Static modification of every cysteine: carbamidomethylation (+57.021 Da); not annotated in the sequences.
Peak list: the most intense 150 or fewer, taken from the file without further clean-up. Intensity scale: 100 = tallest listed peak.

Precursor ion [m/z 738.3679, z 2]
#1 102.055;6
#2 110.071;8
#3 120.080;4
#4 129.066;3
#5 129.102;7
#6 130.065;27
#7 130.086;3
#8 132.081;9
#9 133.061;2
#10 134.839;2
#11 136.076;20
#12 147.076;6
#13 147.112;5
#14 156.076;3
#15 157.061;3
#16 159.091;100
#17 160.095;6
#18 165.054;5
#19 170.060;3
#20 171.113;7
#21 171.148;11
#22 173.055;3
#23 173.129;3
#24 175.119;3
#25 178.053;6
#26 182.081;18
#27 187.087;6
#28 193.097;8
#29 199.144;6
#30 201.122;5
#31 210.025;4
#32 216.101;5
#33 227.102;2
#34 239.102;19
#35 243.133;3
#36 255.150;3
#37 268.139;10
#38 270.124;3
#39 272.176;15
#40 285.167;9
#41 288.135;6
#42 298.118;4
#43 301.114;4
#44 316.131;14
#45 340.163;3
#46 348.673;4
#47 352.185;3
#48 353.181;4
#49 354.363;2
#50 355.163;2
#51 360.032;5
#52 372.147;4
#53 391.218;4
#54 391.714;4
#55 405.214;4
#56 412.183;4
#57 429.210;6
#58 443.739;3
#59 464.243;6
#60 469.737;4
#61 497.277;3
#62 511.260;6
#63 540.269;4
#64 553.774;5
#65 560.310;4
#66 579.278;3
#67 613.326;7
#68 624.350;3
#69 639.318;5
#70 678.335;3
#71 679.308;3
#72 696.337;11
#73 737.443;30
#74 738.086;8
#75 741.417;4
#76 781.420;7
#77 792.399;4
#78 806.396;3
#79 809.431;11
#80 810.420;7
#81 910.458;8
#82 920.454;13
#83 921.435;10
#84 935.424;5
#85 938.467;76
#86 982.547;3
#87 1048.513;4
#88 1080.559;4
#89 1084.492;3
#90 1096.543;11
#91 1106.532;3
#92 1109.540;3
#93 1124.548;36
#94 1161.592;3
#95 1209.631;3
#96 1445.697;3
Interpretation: QRPEQGLEWIGY
Match confidence: near certain
PTMs: none | Precursor mass error: +0.5 ppm | Share of listed intensity explained: 58% | Backbone bonds with an ion: 9 of 11 | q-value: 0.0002 | Peptide ends: one end was not made by the enzyme
Assignments:
mz,ion
102.055,imm E
136.076,imm Y
159.091,imm W
160.095,imm W+i
171.113,internal-GL
182.081,y1
227.102,internal-PE
239.102,y2
243.133,internal-LE
268.139,b2-NH3
285.167,b2
288.135,internal-EW-CO
298.118,internal-EW-H2O
316.131,internal-EW
340.163,b6-NH3^2
348.673,b6^2
352.185,y3
355.163,internal-PEQ
405.214,b7^2
412.183,internal-PEQG
429.210,internal-LEW
469.737,b8^2
511.260,b4
553.774,b9-H2O^2
639.318,b5
678.335,b6-H2O
679.308,b6-NH3
696.337,b6
792.399,b7-NH3
809.431,b7
920.454,b8-H2O
921.435,b8-NH3
938.467,b8
1096.543,a9
1106.532,b9-H2O
1124.548,b9

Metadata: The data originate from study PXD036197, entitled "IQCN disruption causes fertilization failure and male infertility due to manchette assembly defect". In terms of species, the sample is from Mus musculus. The study examines how loss of the IQ-motif protein IQCN causes sperm head defects and fertilization failure. Calmodulin was immunoprecipitated from testes of wild-type and Iqcn knockout mice (two per group) and co-precipitated proteins were quantified label-free by LC-MS to find calmodulin-binding proteins altered by IQCN loss. Sample conditions: strain: C57BL/6J; material: testis; time: 8 weeks of age; extract: calmodulin immunoprecipitation eluate. The enzyme used for digestion was trypsin. MS instrument: Q Exactive HF. Multiply charged fragments may be listed at their singly charged m/z, since the data were charge-deconvoluted.